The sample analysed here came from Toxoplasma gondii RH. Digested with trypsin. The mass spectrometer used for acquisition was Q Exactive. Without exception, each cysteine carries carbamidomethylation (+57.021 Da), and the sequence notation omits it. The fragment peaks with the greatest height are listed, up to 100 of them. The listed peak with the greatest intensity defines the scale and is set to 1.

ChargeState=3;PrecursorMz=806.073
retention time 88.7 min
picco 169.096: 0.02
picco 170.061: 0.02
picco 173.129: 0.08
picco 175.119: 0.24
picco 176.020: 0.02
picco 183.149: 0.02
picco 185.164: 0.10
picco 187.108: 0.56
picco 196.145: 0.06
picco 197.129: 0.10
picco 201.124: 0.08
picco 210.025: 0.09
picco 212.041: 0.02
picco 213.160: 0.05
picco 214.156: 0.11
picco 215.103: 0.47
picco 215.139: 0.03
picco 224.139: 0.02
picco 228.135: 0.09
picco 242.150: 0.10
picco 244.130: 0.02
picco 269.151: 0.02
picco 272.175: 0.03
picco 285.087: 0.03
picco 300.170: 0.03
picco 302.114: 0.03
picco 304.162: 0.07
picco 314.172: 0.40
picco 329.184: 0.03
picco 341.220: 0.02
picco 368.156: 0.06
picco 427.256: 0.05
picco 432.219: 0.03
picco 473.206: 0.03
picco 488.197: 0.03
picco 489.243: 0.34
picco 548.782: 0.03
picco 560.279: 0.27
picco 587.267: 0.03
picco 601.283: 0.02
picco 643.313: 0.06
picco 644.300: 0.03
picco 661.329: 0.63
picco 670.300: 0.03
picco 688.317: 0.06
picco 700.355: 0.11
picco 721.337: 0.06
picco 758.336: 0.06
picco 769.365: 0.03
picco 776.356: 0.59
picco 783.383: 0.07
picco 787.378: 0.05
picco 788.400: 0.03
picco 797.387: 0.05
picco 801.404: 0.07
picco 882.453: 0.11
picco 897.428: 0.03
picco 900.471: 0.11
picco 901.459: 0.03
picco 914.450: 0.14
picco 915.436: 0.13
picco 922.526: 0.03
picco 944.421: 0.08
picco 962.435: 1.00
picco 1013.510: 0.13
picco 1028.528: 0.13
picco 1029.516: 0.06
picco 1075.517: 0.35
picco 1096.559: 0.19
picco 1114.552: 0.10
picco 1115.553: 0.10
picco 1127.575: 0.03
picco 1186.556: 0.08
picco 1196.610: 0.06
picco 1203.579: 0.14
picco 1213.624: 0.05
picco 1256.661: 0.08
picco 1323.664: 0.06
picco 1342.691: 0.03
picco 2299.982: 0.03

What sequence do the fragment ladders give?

Precursor: m/z 806.073; charge: 3+; neutral mass: 2415.197 Da.

Reading the y ions from the C-terminus, with water plus a proton (19.018) as the start:
y1 175.119: +156.101 = R
y2 304.162: +129.043 = E
y3 432.219: +128.057 = Q
y4 489.243: +57.024 = G
y5 560.279: +71.036 = A
y6 661.329: +101.050 = T
y7 776.356: +115.027 = D
y8 962.435: +186.079 = W
y9 1075.517: +113.082 = L/I
y10 1203.579: +128.062 = Q
Interval from the last y ion to the full peptide (MH+): 1212.63 = a gap (residues unknown)

b ladder (N-terminus first), start = proton (1.007):
b2 215.103: +214.096 = a gap (could be D + V, in either order)
b3 314.172: +99.069 = V
b4 427.256: +113.084 = L/I
b? 914.450: +487.194 = a gap (residues unknown)
b? 1013.510: +99.060 = V
b? 1213.624: +200.114 = a gap (could be L/I + S, or T + V, in either order)

Result: (214.096 Da)VL(487.194 Da)V(200.114 Da)QLWDTAGQER, incomplete where a mass is shown. Read L as L or I.

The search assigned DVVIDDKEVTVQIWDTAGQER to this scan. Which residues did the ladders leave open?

- DV: calculated 214.095, observed 214.096
- DDKE: calculated 487.191, observed 487.194
- TV: calculated 200.116, observed 200.114
The whole peptide comes to 2415.192 Da, against 2415.197 measured.

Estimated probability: 99%
Interpreted peaks: 173.129 -> int. VT-CO | 175.119 -> y1 | 185.164 -> int. VI-CO | 187.108 -> a2 | 201.124 -> int. VT | 213.160 -> int. VI | 214.156 -> int. QI-CO | 215.103 -> b2 | 228.135 -> int. VQ | 242.150 -> int. QI | 244.130 -> int. DK | 272.175 -> int. IW-CO | 300.170 -> int. IW | 302.114 -> int. WD | 304.162 -> y2 | 314.172 -> b3 | 329.184 -> int. TVQ | 341.220 -> int. VQI | 427.256 -> b4 | 432.219 -> y3 | 473.206 -> y8-NH3²⁺ | 488.197 -> int. DDKE | 489.243 -> y4 | 548.782 -> b10-H2O²⁺ | 560.279 -> y5 | 643.313 -> y6-H2O | 644.300 -> y6-NH3 | 661.329 -> y6 | 776.356 -> y7 | 897.428 -> b8-NH3 | 914.450 -> b8 | 944.421 -> y8-H2O | 962.435 -> y8 | 1013.510 -> b9 | 1075.517 -> y9 | 1096.559 -> b10-H2O | 1186.556 -> y10-NH3 | 1196.610 -> b11-NH3 | 1203.579 -> y10 | 1213.624 -> b11